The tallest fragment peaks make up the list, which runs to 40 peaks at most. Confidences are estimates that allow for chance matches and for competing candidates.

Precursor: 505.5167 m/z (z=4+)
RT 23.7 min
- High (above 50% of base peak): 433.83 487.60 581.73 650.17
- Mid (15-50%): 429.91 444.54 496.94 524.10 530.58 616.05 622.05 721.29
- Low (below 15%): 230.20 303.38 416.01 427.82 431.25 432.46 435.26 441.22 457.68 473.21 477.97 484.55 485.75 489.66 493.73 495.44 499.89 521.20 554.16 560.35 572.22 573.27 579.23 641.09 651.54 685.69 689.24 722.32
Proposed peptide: [+229.1629]-YWAAHDK[+229.1629]EEAANR, probability 99%
Elemental formula: C84[13C]8H137N23[15N]2O26; Monoisotopic mass: 2018.0376 Da; Mass error: +0.1 ppm; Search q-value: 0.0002; Source protein: Contactin-1 (CNTN1, Q12860); Protein positions: 844-856; Precursor neutral mass: 2018.038 Da; Residues whose order the peaks leave open: Y1-W2, A11-R13
Ion assignments: 429.91 [b5²⁺], 431.25 [y4], 433.83 [y9³⁺], 444.54 [b7³⁺], 487.60 [b6²⁺ or b8³⁺], 524.10 [y7²⁺], 530.58 [b9³⁺], 554.16 [b10³⁺], 560.35 [y5], 579.23 [b2], 581.73 [y8²⁺], 650.17 [b3 or y9²⁺], 685.69 [y10²⁺], 689.24 [y6], 721.29 [b4 or y11²⁺]

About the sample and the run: Origin (species): Homo sapiens. Conditions of this sample: run type: fraction series; material: hiPSC-derived pancreatic endocrine cells and adult pancreatic islets (mixed in TMT pool); extract: basic pH reversed-phase peptide fraction. The proteins were cleaved with trypsin. Acquired on Orbitrap Fusion with CID. The fragment scans are low resolution (about ±0.5 m/z).